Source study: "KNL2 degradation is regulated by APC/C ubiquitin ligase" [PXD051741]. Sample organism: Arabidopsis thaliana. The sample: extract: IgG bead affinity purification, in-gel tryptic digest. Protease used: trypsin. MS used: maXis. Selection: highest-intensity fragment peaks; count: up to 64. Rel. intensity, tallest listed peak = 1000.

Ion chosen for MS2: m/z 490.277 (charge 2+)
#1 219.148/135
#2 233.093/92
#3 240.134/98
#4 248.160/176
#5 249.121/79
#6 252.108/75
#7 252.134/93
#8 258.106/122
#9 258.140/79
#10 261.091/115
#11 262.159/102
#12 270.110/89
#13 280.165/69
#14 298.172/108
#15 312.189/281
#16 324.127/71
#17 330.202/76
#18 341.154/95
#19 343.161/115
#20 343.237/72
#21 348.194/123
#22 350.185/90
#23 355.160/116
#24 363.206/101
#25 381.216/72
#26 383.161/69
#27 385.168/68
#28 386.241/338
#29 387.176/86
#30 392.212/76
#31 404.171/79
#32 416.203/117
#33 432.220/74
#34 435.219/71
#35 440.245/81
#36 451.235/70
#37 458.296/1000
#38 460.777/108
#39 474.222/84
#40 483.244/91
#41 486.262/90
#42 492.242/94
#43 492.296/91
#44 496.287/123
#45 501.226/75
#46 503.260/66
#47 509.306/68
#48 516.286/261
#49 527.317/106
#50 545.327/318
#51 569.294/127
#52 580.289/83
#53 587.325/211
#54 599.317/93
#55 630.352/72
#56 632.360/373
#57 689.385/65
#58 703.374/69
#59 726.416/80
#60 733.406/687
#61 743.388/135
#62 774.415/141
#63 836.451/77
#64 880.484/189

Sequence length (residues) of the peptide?
It has 9 residues.

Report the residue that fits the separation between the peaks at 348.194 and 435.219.
Delta = 87.025; match: serine (S) (residue mass 87.032).

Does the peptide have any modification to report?
None.

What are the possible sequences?
VFTSSPITK [0.99]

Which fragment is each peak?
219.148 (a2); 248.160 (y2); 312.189 (int PIT); 343.237 (y3-H2O); 348.194 (b3); 435.219 (b4); 458.296 (y4); 527.317 (y5-H2O); 545.327 (y5); 632.360 (y6); 733.406 (y7); 880.484 (y8)

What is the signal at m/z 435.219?
That peak, m/z 435.219, is b4: the first 4 residues (VFTS), charge 1+.